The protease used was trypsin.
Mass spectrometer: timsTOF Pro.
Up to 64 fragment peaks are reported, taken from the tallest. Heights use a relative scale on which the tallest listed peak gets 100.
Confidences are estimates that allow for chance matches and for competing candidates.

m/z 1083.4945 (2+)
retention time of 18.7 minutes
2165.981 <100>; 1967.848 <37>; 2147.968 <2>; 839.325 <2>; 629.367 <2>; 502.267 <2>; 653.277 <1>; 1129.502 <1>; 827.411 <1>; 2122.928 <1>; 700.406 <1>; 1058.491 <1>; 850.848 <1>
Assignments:
- 827.411: y8
- 1058.491: y10
- 1129.502: y11
- 850.848: y16++
- 1967.848: y19
- 629.367: b6
- 700.406: b7
- 2165.981: parent
- 502.267: internal PGLYA
Assignment: VVPGLYAC[Trioxidation]GEAAC[Carbamidomethyl]SSVHGANR [unlikely, 35%]
Measured neutral mass: 2164.974 Da